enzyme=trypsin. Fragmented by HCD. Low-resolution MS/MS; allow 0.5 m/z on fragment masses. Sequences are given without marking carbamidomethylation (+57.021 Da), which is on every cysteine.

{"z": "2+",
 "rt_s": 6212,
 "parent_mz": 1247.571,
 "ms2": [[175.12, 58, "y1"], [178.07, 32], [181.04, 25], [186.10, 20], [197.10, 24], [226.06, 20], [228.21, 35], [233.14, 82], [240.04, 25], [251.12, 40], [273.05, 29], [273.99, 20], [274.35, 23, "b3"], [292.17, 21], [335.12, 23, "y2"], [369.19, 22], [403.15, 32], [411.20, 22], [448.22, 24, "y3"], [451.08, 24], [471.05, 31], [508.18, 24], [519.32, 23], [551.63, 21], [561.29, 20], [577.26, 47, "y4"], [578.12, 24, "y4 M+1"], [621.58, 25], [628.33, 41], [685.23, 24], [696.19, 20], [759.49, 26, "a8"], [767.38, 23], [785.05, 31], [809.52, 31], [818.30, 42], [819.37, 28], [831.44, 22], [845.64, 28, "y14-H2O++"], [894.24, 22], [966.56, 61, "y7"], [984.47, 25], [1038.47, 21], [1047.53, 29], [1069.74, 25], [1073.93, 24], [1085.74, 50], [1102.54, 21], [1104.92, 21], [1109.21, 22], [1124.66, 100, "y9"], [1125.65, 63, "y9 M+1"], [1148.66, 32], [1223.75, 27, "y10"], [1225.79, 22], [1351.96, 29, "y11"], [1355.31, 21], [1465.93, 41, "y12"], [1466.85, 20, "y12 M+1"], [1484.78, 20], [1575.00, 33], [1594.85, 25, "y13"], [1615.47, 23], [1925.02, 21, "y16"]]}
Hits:
- GSEQPAGCLENQVSAFLEEICR (secure, 99%)
Mods: only the fixed ones
Molecular formula: C103H164N30O38S2
Share of listed intensity explained: 33%
Bond coverage: 12 of 21
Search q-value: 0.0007
Observed mass: 2493.127 Da
Order not fixed by the main ion series: G1-E3, Q4-A6, G7-L9, S14-A15, F16-E18